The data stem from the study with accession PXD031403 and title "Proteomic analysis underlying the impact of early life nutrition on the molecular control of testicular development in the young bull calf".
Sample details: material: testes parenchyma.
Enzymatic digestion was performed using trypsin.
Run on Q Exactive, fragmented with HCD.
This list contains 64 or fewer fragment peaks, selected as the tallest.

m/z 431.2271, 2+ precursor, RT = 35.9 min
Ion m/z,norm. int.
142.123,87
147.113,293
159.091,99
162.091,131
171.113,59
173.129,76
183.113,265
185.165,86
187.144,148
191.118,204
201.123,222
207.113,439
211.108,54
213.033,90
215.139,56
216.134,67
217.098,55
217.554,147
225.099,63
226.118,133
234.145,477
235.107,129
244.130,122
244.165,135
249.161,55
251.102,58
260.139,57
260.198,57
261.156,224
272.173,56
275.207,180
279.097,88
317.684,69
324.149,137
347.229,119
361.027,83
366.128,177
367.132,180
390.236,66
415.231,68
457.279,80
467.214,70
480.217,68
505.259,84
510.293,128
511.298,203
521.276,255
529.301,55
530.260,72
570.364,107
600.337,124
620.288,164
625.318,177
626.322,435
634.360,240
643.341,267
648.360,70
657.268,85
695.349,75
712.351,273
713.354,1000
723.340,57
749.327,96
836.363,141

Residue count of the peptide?
Length: 8 residues.

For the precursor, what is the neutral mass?
860.440 Da [(m/z − 1.00728) × 2].

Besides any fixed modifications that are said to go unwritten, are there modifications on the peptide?
No.

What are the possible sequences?
AFLDNGPK
Match probability: 99%

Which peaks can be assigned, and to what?
y1 147.113
a2 191.118
y2 244.165
y4 415.231
y5 530.260
y6-NH3 626.322
y6 643.341
Likely co-fragmented peptide: FSDYISK, 2+, precursor 430.21. Ions: y2 234.145, b2 235.107, y3 347.229, y4 510.293, y5 625.318, y6 712.351